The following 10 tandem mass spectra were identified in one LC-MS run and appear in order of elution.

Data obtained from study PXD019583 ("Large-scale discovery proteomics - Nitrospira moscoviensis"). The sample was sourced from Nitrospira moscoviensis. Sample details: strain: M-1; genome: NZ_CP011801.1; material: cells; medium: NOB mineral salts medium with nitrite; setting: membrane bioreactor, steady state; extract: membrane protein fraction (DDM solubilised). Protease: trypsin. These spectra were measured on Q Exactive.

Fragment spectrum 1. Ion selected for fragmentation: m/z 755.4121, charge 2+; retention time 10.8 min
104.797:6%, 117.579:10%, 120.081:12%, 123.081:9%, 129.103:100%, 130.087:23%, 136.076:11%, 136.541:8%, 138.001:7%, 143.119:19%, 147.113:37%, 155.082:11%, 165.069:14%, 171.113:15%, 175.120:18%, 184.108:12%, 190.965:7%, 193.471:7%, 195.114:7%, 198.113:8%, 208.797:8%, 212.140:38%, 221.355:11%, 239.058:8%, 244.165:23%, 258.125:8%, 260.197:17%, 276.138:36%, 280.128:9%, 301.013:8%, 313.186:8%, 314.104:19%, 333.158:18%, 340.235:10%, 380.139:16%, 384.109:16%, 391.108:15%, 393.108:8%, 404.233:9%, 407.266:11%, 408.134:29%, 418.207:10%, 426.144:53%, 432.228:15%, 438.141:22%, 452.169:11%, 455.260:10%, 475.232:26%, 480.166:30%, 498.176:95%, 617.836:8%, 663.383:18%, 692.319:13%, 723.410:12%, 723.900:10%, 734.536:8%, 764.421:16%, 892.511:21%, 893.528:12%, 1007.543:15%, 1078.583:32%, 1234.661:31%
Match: M(+15.99)KGVADKTGAQFIK [99%]
Modifications: oxidation on M1
Matched intensity: 42%
Measured neutral mass: 1508.810 Da
Order taken from the database: M1-K2, G9-Q11
Interpreted peaks:
120.08 immonium F
129.10 y1-H2O
130.09 y1-NH3
147.11 y1
212.14 b2-CH4SO
258.13 b2-H2O
260.20 y2
276.14 b2
333.16 b3
404.23 a4
407.27 y3
432.23 b4
617.84 y12^2
663.38 y6
723.41 parent-CH4SO^2
764.42 y7
892.51 y8
1007.54 y9
1078.58 y10
1234.66 y12

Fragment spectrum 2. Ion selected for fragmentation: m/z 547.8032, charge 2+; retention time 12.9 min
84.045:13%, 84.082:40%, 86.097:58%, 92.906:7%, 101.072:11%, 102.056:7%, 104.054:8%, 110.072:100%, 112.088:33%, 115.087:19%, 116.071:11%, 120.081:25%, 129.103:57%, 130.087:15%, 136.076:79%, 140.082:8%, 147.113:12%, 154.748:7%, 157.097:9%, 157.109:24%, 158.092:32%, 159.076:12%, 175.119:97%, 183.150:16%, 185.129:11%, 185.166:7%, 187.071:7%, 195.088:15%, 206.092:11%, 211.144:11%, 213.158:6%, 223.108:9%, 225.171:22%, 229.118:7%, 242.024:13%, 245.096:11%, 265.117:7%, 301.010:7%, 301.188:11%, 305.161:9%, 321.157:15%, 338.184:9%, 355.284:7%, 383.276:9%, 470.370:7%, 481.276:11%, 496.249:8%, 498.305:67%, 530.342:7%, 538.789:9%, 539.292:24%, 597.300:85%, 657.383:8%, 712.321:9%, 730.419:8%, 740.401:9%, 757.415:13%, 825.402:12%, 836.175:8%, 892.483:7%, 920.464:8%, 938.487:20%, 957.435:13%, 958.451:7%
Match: RLIDTGTYR [99%]
Modifications: none
Matched intensity: 53%
Measured neutral mass: 1093.592 Da
Order taken from the database: G6-T7
Interpreted peaks:
86.10 immonium L/I
112.09 immonium R-NH3
136.08 immonium Y
157.11 y1-H2O
158.09 y1-NH3
159.08 TG internal
175.12 y1
229.12 ID internal
265.12 TY internal
321.16 y2-NH3
338.18 y2
355.28 a3
383.28 b3
481.28 b4-NH3
496.25 y4
498.31 b4
538.79 parent-H2O^2
539.29 parent-NH3^2
597.30 y5
712.32 y6
740.40 b7-NH3
757.42 b7
825.40 y7
938.49 y8

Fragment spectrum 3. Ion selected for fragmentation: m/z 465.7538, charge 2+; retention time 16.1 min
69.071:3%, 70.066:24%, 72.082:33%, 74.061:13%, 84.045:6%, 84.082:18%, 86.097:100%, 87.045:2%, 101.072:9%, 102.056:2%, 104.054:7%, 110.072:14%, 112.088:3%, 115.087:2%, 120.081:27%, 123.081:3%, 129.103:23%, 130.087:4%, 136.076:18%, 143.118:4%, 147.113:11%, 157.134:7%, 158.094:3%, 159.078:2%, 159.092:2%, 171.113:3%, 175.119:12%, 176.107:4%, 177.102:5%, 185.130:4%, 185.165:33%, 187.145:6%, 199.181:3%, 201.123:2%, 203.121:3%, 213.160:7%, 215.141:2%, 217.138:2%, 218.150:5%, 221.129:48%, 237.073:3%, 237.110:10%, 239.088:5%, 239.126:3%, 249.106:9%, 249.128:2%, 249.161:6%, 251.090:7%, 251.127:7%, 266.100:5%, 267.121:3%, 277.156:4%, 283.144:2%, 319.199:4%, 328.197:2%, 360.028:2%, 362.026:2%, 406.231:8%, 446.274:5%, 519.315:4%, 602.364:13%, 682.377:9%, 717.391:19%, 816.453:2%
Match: TFYLSTAK [99%]
Modifications: none
Matched intensity: 50%
Measured neutral mass: 929.493 Da
Order taken from the database: T1-F2
Interpreted peaks:
74.06 a1
84.08 immonium K-NH3
86.10 immonium L/I
120.08 immonium F
129.10 y1-H2O
130.09 y1-NH3
136.08 immonium Y
147.11 y1
201.12 y2-NH3
218.15 y2
221.13 a2
249.13 b2
249.16 YL-CO internal
277.16 YL internal
319.20 y3
406.23 y4
519.32 y5
682.38 y6

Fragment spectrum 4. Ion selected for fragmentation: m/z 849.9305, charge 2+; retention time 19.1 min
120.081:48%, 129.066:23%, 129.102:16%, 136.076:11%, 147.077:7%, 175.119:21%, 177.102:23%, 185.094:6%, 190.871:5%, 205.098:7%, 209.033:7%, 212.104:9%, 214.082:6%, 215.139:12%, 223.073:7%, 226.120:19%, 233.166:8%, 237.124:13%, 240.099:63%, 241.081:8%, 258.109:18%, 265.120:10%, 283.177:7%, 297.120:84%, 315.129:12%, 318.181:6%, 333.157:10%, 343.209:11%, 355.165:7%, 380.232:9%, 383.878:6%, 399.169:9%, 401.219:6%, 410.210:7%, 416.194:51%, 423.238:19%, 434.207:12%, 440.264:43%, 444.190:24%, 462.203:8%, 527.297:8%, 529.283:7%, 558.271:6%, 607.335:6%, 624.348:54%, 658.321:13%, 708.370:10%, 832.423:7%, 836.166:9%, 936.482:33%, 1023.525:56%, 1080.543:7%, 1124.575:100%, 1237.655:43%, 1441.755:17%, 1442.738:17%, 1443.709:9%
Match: EQGFITSSPQPSPPAR [99%]
Modifications: none
Matched intensity: 73%
Measured neutral mass: 1697.846 Da
Order taken from the database: E1-Q2, S8-Q10, P14-A15
Interpreted peaks:
120.08 immonium F
175.12 y1
177.10 GF-CO internal
185.09 SP internal
205.10 GF internal
215.14 IT internal
226.12 PQ internal
240.10 b2-H2O
241.08 b2-NH3
258.11 b2
297.12 b3-H2O
315.13 b3
318.18 GFI internal
333.16 QGF internal
343.21 y3
423.24 y4-NH3
434.21 a4
440.26 y4
444.19 b4-H2O
462.20 b4
527.30 y5
624.35 y6
658.32 b6-H2O
832.42 y8-NH3
936.48 y9
1023.53 y10
1124.58 y11
1237.66 y12
1441.76 y14

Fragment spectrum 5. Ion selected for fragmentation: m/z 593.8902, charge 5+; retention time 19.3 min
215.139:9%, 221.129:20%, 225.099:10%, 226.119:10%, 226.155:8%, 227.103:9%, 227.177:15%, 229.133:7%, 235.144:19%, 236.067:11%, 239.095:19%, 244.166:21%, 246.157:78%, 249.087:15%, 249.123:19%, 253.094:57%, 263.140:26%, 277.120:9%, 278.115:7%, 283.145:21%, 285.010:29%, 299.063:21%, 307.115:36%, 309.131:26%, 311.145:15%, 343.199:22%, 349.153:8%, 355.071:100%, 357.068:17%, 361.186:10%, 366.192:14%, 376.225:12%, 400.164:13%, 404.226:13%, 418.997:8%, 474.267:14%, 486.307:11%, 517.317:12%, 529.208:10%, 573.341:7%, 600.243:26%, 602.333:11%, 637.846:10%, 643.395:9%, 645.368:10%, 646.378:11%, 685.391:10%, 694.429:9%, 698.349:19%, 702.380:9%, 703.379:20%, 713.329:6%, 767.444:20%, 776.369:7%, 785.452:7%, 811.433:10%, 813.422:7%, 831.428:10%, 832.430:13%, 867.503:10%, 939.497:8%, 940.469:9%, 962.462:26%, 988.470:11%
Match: DHFEAILDHKKEEM(+15.99)GVTHETQLDAR [90%]
Modifications: oxidation on M14
Matched intensity: 28%
Measured neutral mass: 2964.415 Da
Order taken from the database: D1-H2, L7-H18, A24-R25
Interpreted peaks:
225.10 a2
229.13 y2-NH3
246.16 y2
253.09 b2
343.20 TQL internal
361.19 y3
400.16 b3
474.27 y4
529.21 b4
600.24 b5
602.33 y5
703.38 y6
713.33 b6
832.43 y7
Likely interfering peptide: LLMEEGANIAK (2+), giving b2 227.18, y6 573.34, y7 702.38, y8 831.43, y9 962.46

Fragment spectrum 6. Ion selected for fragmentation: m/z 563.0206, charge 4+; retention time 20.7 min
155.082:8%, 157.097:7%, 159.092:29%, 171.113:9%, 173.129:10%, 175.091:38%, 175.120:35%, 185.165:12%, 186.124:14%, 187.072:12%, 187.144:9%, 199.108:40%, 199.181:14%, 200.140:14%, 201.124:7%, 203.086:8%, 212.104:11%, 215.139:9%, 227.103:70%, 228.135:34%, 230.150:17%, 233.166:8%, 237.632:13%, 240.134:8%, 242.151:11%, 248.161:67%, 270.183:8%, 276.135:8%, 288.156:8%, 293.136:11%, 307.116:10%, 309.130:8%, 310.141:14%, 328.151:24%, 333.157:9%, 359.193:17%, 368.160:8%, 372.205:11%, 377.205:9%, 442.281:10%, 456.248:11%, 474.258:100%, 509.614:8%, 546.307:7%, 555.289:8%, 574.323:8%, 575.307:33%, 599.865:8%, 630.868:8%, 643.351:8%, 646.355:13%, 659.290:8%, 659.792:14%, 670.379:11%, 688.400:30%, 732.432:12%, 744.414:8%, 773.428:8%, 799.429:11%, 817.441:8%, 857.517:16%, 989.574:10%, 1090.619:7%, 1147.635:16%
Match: KGWKQWM(+15.99)DDGSPELTPETK [90%]
Modifications: oxidation on M7
Matched intensity: 39%
Measured neutral mass: 2248.053 Da
Order taken from the database: K1-G2, K4-P12, E13-L14, T18-K19
Interpreted peaks:
159.09 immonium W
186.12 b2
230.15 y2-H2O
237.63 y4^2
248.16 y2
288.16 y5^2
310.14 TPE-H2O internal
328.15 TPE internal
359.19 y3-H2O
372.21 b3
377.21 y3
456.25 y4-H2O
474.26 y4
575.31 y5
659.29 b11-H2O^2
670.38 y6-H2O
799.43 y7-H2O
817.44 y7

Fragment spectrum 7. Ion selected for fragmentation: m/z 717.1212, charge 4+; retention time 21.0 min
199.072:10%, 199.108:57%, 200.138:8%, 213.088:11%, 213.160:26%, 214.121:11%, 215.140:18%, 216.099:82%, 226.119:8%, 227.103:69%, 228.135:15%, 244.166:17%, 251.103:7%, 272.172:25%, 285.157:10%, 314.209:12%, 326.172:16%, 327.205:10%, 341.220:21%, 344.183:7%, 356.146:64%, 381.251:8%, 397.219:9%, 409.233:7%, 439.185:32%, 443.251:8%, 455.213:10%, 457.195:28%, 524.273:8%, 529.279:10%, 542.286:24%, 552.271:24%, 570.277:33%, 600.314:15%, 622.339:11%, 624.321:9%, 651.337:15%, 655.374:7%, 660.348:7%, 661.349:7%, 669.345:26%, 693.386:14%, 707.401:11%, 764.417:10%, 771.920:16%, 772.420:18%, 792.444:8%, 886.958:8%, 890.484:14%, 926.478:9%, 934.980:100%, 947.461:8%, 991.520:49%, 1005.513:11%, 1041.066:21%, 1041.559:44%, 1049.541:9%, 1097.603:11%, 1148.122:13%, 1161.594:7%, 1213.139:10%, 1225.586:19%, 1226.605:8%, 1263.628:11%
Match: SQPEETLVLPNDEHNRTLVANVHPR [99%]
Modifications: none
Matched intensity: 54%
Measured neutral mass: 2864.456 Da
Order taken from the database: S1-Q2, P3-E5, P10-D12, H14-L18, N21-V22, P24-R25
Interpreted peaks:
199.07 b2-NH3
216.10 b2
272.17 y2
285.16 a3
314.21 TLV internal
326.17 ETL-H2O internal
344.18 ETL internal
356.15 PEE internal
409.23 y3
443.25 ETLV internal
457.20 PEET internal
570.28 PEETL internal
622.34 y5
661.35 y17^3
669.35 PEETLV internal
693.39 y6
707.40 y12^2
771.92 y13^2
772.42 y13^2 13C
792.44 y7
926.48 y16-NH3^2
934.98 y16^2
991.52 y17^2
1041.07 y18^2
1041.56 y18^2 13C
1097.60 y19^2
1148.12 y20^2

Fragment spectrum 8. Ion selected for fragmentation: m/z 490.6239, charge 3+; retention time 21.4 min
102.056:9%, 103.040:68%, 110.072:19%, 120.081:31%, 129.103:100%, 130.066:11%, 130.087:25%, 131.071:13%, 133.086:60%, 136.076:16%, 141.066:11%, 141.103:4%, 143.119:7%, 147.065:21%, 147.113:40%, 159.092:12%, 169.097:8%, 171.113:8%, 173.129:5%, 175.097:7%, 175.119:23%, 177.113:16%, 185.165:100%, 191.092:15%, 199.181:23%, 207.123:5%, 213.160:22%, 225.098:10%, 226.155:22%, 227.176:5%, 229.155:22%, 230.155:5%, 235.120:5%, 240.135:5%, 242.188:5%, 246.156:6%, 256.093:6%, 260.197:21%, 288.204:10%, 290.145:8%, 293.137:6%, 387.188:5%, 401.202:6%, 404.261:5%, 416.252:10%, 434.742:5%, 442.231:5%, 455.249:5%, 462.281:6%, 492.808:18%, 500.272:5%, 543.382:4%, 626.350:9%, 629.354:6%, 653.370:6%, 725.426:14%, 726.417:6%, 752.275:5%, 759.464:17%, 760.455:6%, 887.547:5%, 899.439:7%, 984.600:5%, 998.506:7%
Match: VIGTDPKTDLAVIK [99%]
Modifications: none
Matched intensity: 41%
Measured neutral mass: 1468.850 Da
Order taken from the database: V1-I2, G3-D5, T8-D9, L10-V12
Interpreted peaks:
129.10 y1-H2O
130.09 y1-NH3
147.11 y1
185.17 a2
213.16 b2
242.19 a3
260.20 y2
387.19 IGTD internal
401.20 TDLA internal
442.23 TDPK internal
492.81 y9^2
543.38 y5
626.35 PKTDLA internal
629.35 y12^2
653.37 b13-H2O^2
759.46 y7
887.55 y8
984.60 y9

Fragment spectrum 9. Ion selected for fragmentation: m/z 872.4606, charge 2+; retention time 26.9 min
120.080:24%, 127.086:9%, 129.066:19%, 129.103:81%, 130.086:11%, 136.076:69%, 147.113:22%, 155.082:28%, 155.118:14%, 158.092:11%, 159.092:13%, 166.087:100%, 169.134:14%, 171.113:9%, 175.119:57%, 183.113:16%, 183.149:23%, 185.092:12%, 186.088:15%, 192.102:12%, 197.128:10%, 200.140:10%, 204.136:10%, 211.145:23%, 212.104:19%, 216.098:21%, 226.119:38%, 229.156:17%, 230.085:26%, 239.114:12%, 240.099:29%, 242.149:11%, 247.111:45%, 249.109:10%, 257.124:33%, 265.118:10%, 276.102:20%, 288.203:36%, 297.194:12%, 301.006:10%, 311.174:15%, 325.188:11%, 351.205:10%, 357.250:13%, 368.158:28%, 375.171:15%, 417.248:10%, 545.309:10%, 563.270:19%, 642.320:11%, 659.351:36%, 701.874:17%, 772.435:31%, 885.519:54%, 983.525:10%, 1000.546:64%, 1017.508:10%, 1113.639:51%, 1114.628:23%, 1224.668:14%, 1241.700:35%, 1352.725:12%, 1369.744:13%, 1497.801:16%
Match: VM(+15.99)QQQIDLLNQELR [99%]
Modifications: oxidation on M2
Matched intensity: 38%
Measured neutral mass: 1742.907 Da
Order taken from the database: V1-M2
Interpreted peaks:
158.09 y1-NH3
175.12 y1
183.11 b2-CH4SO
247.11 b2
288.20 y2
311.17 b3-CH4SO
375.17 b3
417.25 y3
545.31 y4
642.32 y5-NH3
659.35 y5
772.44 y6
885.52 y7
983.53 y8-NH3
1000.55 y8
1113.64 y9
1224.67 y10-NH3
1241.70 y10
1352.73 y11-NH3
1369.74 y11
1497.80 y12

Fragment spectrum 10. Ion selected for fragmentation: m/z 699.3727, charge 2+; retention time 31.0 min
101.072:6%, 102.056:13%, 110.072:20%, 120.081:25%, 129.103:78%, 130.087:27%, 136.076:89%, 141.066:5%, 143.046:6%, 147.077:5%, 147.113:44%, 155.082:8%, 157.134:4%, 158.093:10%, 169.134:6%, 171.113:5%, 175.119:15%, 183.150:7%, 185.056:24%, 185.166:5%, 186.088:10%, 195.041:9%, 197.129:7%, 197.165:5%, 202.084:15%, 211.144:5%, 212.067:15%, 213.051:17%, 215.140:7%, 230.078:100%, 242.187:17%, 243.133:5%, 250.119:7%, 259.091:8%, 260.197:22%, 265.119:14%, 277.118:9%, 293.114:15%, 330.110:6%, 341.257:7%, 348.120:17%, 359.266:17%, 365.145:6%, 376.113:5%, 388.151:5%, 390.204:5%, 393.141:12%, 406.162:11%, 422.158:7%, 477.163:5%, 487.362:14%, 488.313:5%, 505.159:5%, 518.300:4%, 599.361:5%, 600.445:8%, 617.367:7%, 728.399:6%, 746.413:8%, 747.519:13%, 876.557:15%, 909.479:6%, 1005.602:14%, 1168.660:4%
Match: DNYEEFLKVLK [99%]
Modifications: none
Matched intensity: 73%
Measured neutral mass: 1396.731 Da
Order taken from the database: D1-N2
Interpreted peaks:
102.06 immonium E
120.08 immonium F
129.10 y1-H2O
130.09 y1-NH3
136.08 immonium Y
147.11 y1
202.08 a2
212.07 b2-H2O
213.05 b2-NH3
230.08 b2
242.19 y2-H2O
259.09 EE internal
260.20 y2
265.12 YE-CO internal
277.12 EF internal
293.11 YE internal
341.26 y3-H2O
359.27 y3
365.15 a3
376.11 b3-NH3
388.15 EEF-H2O internal
390.20 EFL internal
393.14 b3
406.16 EEF internal
422.16 YEE internal
487.36 y4
505.16 b4-NH3
518.30 EFLK internal
600.45 y5
747.52 y6
876.56 y7
1005.60 y8
1168.66 y9